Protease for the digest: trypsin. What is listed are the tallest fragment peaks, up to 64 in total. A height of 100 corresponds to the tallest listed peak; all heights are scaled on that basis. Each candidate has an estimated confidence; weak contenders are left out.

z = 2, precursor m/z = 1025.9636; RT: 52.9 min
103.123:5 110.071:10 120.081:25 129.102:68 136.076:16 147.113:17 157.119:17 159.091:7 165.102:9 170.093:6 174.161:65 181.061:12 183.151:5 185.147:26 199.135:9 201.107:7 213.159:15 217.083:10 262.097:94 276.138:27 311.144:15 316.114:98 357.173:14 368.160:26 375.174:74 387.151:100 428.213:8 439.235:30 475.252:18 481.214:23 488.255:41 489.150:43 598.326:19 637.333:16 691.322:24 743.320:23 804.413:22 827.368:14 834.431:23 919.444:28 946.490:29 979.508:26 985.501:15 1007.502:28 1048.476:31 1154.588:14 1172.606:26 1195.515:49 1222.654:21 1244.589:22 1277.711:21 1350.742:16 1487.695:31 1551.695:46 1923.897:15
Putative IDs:
1. N[Deamidated]EAAINEIM[Oxidation]EDLDTNVDK (prob. 98%)
Modifications: deamidation on N1 and oxidation on M9
Calculated monoisotopic mass: 2049.9048 Da
Precursor error: +3.8 ppm
Explained intensity: 38%
Cleavages seen: 11 of 17
Measured neutral mass: 2049.913 Da
Peak labels:
mz,ion
147.113,y1
475.252,y4
691.322,y6
804.413,y7
919.444,y8
1048.476,y9
1195.515,y10
1551.695,y13
316.114,b3
387.151,b4
743.320,b7
129.102,y1-H2O
1487.695,y13-CH4SO
217.083,a2
428.213,AINE internal